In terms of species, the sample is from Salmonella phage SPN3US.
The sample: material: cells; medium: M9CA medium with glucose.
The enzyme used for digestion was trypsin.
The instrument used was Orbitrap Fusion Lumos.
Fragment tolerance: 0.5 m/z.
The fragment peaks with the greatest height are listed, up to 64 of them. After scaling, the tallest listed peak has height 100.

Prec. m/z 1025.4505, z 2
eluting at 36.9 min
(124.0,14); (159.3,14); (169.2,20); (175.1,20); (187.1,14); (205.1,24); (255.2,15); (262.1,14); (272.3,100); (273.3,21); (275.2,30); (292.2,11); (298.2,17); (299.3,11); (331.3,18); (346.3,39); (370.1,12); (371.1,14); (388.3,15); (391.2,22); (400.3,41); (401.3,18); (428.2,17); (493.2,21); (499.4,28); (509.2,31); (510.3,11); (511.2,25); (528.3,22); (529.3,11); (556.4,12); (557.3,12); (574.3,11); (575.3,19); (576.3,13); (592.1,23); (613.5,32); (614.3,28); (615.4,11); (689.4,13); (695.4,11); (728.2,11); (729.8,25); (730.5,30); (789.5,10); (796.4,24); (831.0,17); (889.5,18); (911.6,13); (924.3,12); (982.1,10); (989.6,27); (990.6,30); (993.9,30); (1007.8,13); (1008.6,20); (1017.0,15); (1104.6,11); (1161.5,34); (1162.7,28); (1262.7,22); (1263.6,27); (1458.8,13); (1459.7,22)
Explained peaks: 175.1 (y(1)) | 272.3 (y(2)) | 400.3 (y(3)) | 499.4 (y(4)) | 613.5 (y(5)) | 989.6 (y(8)) | 1104.6 (y(9)) | 1161.5 (y(10)) | 1262.7 (y(11)) | 1458.8 (y(13)) | 205.1 (b(2)) | 262.1 (b(3)) | 391.2 (b(4)) | 592.1 (b(6)) | 689.4 (b(7)) | 889.5 (b(9)) | 255.2 (y(2)-NH3) | 187.1 (b(2)-H2O) | 574.3 (b(6)-H2O) | 575.3 (b(6)-NH3) | 1162.7 (y(10) isotope)
Best candidate: GM[+15.9949]GESNPVTGN[+0.9840]TC[+57.0215]DNVKPR
Confidence in the match: 0.70
Other possibilities: GM[+15.9949]GESNPVTGNTC[+57.0215]DN[+0.9840]VKPR, probability 0.25
The site of the modification is ambiguous.
Precursor neutral mass: 2048.886 Da